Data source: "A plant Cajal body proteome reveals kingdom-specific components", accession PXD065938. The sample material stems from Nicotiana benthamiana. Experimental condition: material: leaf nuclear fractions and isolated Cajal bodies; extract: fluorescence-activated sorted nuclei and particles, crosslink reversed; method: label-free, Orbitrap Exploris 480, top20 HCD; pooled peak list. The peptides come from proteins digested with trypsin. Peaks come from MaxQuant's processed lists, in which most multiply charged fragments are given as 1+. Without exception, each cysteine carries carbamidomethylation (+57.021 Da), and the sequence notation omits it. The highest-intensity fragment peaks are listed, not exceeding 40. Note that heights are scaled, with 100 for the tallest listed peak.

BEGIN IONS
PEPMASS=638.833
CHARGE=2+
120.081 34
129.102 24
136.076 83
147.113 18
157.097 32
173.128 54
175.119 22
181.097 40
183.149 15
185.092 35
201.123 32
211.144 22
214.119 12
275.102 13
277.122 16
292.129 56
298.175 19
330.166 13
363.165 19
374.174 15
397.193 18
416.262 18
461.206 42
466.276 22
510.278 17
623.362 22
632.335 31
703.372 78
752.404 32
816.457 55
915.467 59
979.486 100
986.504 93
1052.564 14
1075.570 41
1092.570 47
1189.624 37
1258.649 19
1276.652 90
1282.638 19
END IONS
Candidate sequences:
* SPIM[Dioxidation]IATDVAAR - 0.90
Modified residues: dioxidation on M4; Calculated monoisotopic mass: 1275.6493 Da; Share of listed intensity explained: 43%; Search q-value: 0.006; Order not shown by the fragments: T7-D8, V9-A11
Ions assigned: {"175.119": "y1", "416.262": "y4", "632.335": "y6", "703.372": "y7", "816.457": "y8", "979.486": "y9", "1092.570": "y10", "1189.624": "y11", "185.092": "b2", "298.175": "b3", "461.206": "b4", "157.097": "a2", "1276.652": "parent", "374.174": "PIM[Dioxidation] internal"}